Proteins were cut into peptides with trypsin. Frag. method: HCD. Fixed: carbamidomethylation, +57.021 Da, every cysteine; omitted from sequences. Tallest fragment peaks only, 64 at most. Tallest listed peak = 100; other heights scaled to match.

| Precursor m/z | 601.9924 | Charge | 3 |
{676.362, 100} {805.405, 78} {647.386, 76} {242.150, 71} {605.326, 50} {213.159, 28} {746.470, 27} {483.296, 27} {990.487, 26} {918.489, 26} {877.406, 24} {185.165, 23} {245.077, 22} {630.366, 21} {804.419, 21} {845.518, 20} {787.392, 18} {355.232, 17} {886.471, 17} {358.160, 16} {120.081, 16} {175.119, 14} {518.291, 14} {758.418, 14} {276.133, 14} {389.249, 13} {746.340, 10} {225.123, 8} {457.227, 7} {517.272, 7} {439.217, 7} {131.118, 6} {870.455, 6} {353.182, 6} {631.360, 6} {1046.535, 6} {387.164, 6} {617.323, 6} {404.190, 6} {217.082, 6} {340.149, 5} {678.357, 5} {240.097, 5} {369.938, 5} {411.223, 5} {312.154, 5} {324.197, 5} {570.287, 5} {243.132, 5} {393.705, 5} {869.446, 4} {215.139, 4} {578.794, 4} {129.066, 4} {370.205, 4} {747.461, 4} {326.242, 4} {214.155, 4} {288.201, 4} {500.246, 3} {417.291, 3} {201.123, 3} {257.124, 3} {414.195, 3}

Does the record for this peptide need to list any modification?
Yes, the peptide has deamidation on Q9.

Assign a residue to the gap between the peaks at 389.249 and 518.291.
For a gap of 129.042, the match is glutamate (E), with residue mass 129.043.

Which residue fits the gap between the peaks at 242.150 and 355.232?
The gap equals 113.082 and corresponds to leucine or isoleucine (L/I), which has a residue mass of 113.084.

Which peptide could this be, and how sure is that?
LQIQFQQLQ[Deamidated]ASETLR
Probability: 0.99
Also possible: nothing close

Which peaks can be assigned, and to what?
mz,ion
120.081,Imm-F
175.119,y1
214.155,a2
215.139,TL internal
217.082,SE internal
225.123,b2-NH3
242.150,b2
243.132,LQ[Deamidated] internal
257.124,QQ internal
276.133,QF internal
288.201,y2
355.232,b3
370.205,QIQ internal
389.249,y3
404.190,QFQ internal
483.296,b4
517.272,QIQF internal
518.291,y4
578.794,y10-H2O++
605.326,y5
630.366,b5
676.362,y6
758.418,b6
787.392,y7-H2O
805.405,y7
869.446,b7-NH3
886.471,b7
918.489,y8
1046.535,y9

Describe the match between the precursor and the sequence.
Since the calculated m/z is 601.9915, the error works out to +1.5 ppm.

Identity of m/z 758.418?
It is b6 at m/z 758.418: the first 6 residues (LQIQFQ), charge 1+.